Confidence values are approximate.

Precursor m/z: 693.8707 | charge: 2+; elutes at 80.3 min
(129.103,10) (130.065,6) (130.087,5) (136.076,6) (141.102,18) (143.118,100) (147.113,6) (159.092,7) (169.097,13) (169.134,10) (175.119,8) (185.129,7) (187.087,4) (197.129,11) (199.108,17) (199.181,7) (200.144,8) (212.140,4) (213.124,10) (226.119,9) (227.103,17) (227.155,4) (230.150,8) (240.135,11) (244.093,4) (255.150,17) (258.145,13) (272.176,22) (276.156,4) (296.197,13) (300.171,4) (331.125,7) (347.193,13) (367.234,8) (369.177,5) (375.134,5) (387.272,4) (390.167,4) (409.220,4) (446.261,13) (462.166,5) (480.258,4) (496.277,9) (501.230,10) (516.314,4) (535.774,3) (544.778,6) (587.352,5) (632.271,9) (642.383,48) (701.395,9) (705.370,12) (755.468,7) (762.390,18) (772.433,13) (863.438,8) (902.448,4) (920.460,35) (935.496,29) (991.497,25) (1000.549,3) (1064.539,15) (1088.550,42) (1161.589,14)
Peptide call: [Carbamidomethyl]-ISENMIPVVAEK (75%); or something unlisted (25%)
Precursor neutral mass: 1385.727 Da
Fragment annotation: 143.118 a1 | 642.383 y6 | 446.261 y4 | 347.193 y3 | 258.145 b2 | 296.197 int(PVV) | 240.135 b2-H2O | 501.230 b4 | 129.103 y1-H2O | 496.277 int(PVVAE) | 632.271 b5 | 230.150 a2 | 367.234 int(PVVA) | 331.125 int(SEN) | 755.468 y7 | 147.113 y1 | 369.177 b3-H2O | 462.166 int(SENM) | 130.087 y1-NH3 | 375.134 int(ENM) | 276.156 y2 | 1000.549 y9

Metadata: Origin (species): Mus musculus. Sample details: strain: C57BL/6J; material: isolated lung alveolar type 2 cells; genotype: wild type (WT/CreERT). Cleavage enzyme: trypsin. Instrument: Q Exactive HF (fragmentation by HCD).